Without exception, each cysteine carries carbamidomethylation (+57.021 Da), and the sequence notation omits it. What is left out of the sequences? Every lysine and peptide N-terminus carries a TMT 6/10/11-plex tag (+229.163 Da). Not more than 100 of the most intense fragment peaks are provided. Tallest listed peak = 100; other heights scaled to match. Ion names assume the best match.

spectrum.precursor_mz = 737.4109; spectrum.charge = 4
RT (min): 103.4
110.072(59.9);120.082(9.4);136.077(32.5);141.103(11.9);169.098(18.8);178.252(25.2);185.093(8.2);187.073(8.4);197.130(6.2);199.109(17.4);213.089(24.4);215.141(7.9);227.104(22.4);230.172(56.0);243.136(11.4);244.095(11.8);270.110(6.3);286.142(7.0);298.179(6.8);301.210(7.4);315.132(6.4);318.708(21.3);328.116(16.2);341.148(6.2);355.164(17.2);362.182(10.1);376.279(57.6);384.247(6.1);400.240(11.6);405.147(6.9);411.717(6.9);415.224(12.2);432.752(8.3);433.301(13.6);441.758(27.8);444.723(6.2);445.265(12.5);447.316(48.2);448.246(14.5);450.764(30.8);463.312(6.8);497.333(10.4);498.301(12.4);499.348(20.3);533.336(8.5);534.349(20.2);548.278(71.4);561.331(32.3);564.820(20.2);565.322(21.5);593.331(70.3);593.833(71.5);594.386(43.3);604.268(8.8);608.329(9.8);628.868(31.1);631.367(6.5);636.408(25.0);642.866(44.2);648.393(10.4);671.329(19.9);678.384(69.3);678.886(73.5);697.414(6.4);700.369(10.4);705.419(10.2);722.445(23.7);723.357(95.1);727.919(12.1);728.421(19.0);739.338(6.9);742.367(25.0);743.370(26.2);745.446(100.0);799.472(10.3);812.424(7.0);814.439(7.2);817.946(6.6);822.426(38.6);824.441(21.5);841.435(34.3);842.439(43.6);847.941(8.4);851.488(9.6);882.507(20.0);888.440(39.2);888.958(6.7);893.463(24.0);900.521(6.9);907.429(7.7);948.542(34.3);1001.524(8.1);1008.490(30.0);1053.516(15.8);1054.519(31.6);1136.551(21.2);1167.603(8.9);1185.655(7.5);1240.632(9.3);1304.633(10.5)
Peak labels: 376.279 -> y1 +K | 447.316 -> y2 +A | 594.386 -> y3 +F | 722.445 -> y4 +Q | 851.488 -> y5 +E | 948.542 -> y6 +P | 499.348 -> b3 +VGL | 636.408 -> b4 +H | 318.708 -> b4++ | 799.472 -> b5 +Y | 400.240 -> b5++ | 900.521 -> b6 +T | 450.764 -> b6++ | 564.820 -> b8++ +ID | 1185.655 -> b9 +G | 593.331 -> b9++ | 642.866 -> b10++ +V | 678.384 -> b11++ +A | 727.919 -> b12++ +V | 705.419 -> y4-NH3 | 882.507 -> b6-H2O | 441.758 -> b6-H2O++ | 498.301 -> b7-H2O++ | 286.142 -> internal IDG | 355.164 -> internal PEQ | 110.072 -> Imm-H | 120.082 -> Imm-F | 136.077 -> Imm-Y | 230.172 -> tag ion | 565.322 -> b8++ iso1 | 593.833 -> b9++ iso1 | 678.886 -> b11++ iso1 | 728.421 -> b12++ iso1
Interpretation: VGLHYTIDGVAVIEASGSPEQFAK [near certain, 99%]
Mods: only the fixed ones
Theoretical neutral mass: 2945.5904 Da
Precursor mass error: +8.2 ppm
Cleavages seen: 15 of 23
Protein's organism: Desulfitobacterium hafniense
Neutral mass: 2945.614 Da
Order taken from the database: V1-L3, I7-D8, I13-S18

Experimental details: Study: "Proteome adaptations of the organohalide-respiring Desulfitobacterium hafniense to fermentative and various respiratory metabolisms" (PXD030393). The sample was obtained from Desulfitobacterium hafniense DCB-2. The digest was prepared with trypsin. MS instrument: Orbitrap Fusion Lumos | fragmentation: HCD.